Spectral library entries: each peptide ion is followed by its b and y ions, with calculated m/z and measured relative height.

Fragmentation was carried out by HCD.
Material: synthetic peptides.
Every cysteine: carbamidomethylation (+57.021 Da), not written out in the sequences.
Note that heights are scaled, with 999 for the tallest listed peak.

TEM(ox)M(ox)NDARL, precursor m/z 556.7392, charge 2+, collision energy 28
132.102 20 y1
231.098 360 b2
288.203 110 y2
359.240 400 y3
368.176 30 y6²⁺
378.133 130 b3
441.694 999 y7²⁺
474.267 140 y4
491.192 140 b8²⁺
506.215 100 y8²⁺
525.168 30 b4
588.310 300 y5
639.211 20 b5
735.345 400 y6
754.238 70 b6
882.381 599 y7
1011.423 40 y8

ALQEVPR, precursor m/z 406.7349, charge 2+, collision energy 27
175.119 50 y1
185.128 220 b2
272.172 340 y2
313.187 50 b3
314.674 100 y5²⁺
371.240 170 y3
442.230 20 b4
500.283 539 y4
628.341 999 y5
741.425 20 y6

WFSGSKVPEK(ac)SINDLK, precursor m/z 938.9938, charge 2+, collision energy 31
147.113 120 y1
260.197 150 y2
334.155 60 b2
489.267 140 y4
565.241 40 b5
689.383 70 y6
772.420 160 y14²⁺
792.404 310 b7
859.488 50 y7
1085.584 999 y9
1184.652 190 y10
1188.605 40 b10
1312.747 40 y11
1456.801 50 y13
1543.833 60 y14

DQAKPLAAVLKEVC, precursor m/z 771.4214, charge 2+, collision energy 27
179.048 360 y1
244.093 669 b2
278.117 200 y2
315.130 739 b3
398.222 20 b8²⁺
407.159 60 y3
443.225 120 b4
447.756 40 b9²⁺
504.298 30 b10²⁺
535.254 250 y4
540.278 30 b5
550.313 40 y10²⁺
568.345 40 b11²⁺
614.360 190 y11²⁺
632.867 839 b12²⁺
648.339 190 y5
649.879 90 y12²⁺
653.362 70 b6
682.401 839 b13²⁺
713.908 190 y13²⁺
724.399 100 b7
747.407 90 y6
795.436 110 b8
818.444 90 y7
889.481 80 y8
894.504 210 b9
1002.565 30 y9
1007.588 260 b10
1099.618 999 y10
1135.683 90 b11
1227.713 40 y11
1264.726 70 b12
1298.750 40 y12
1363.794 30 b13

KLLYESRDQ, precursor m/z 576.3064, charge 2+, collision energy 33
147.076 205 y1
242.186 151 b2
355.270 123 b3
503.272 55 b8²⁺
505.237 233 y4
518.334 41 b4
634.279 233 y5
647.376 14 b5
797.342 588 y6
910.427 999 y7
1023.511 479 y8

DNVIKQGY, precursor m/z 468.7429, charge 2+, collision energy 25
182.081 160 y1
230.077 999 b2
239.103 100 y2
329.146 300 b3
354.208 50 y6²⁺
367.161 140 y3
442.230 50 b4
495.256 689 y4
608.340 989 y5
698.383 40 b6
707.409 380 y6
755.405 40 b7

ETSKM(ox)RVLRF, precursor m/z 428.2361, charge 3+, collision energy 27
166.086 51 y1
231.098 89 b2
322.187 38 y2
345.724 101 y5²⁺
419.242 316 y6²⁺
435.271 164 y3
483.289 190 y7²⁺
526.805 999 y8²⁺
534.340 114 y4
559.311 114 b9²⁺
577.329 379 y9²⁺

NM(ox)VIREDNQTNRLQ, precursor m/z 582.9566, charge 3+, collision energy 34
147.076 160 y1
260.160 50 y2
262.086 440 b2
315.673 10 b5²⁺
316.180 10 y5²⁺
361.154 70 b3
416.262 70 y3
437.708 20 b7²⁺
494.729 20 b8²⁺
530.305 350 y4
630.339 20 b5
631.352 569 y5
637.316 190 y10²⁺
693.858 569 y11²⁺
743.392 999 y12²⁺
759.411 110 y6
816.910 30 y13²⁺
873.454 130 y7
988.452 60 b8
1117.523 30 y9

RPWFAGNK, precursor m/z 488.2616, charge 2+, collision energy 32
147.113 729 y1
195.111 20 y4²⁺
254.161 290 b2
261.156 280 y2
318.177 240 y3
329.677 50 b5²⁺
358.187 50 b6²⁺
389.214 170 y4
410.211 60 y7²⁺
440.240 240 b3
536.283 120 y5
587.309 480 b4
658.346 649 b5
715.367 999 b6
722.362 50 y6
819.415 210 y7
829.410 849 b7

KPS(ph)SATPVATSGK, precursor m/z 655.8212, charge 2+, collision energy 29
147.113 110 y1
204.134 150 y2
226.155 999 b2
291.166 250 y3
392.214 210 y4
463.251 240 y5
551.223 70 b5
591.774 210 y12²⁺
652.270 130 b6
659.372 390 y7
760.420 170 y8
831.457 70 y9
848.391 110 b8
918.489 290 y10
1085.487 360 y11
1182.540 90 y12